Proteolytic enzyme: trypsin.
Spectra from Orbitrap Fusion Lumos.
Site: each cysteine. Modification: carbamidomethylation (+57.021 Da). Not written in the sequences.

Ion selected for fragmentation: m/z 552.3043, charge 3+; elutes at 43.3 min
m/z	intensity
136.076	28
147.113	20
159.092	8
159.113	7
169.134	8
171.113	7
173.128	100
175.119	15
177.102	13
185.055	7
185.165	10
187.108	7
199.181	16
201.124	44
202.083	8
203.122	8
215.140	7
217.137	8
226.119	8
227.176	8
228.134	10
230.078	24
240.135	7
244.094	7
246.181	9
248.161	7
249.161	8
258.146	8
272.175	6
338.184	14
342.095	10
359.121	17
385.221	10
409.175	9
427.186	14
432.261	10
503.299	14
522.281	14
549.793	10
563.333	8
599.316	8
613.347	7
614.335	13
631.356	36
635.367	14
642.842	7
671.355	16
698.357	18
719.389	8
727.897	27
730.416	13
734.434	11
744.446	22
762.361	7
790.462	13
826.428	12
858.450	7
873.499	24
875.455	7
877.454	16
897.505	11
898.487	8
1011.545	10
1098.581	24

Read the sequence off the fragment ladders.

Taking the precursor at m/z 552.3043 with its charge of 3+, we get a neutral mass of 1653.891 Da.

y ladder as read from the C-terminus, with water plus a proton (19.018) as the base:
y1 147.113: +128.095 = K
y2 248.161: +101.048 = T
y3 385.221: +137.060 = H
y4 522.281: +137.060 = H
y5 635.367: +113.086 = L/I
y6 734.434: +99.067 = V
y7 897.505: +163.071 = Y
y8 1011.545: +114.040 = N
y9 1098.581: +87.036 = S
MH+ minus the last y ion: 556.32 = an open gap

Sequence with mass gaps: [556.32]SNYVLHHTK. L = Leu or Ile.

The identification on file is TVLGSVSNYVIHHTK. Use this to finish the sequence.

TVLGSV weighs 556.322, for the gap of 556.32.
Total: 1653.884 Da calculated, 1653.891 Da from the precursor.

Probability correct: 0.99
Labelled peaks:
173.128,a2
201.124,b2
136.076,imm. Y
727.897,y13^2+
1098.581,y9
147.113,y1
671.355,y12^2+
522.281,y4
635.367,y5
897.505,y7
734.434,y6
385.221,y3
1011.545,y8
549.793,y9^2+
599.316,y10^2+
258.146,internal-LGS
202.083,internal-SN
719.389,y13-NH3^2+
642.842,y11^2+
171.113,internal-LG
187.108,internal-SV
240.135,internal-LGS-H2O
248.161,y2
159.113,internal-SV-CO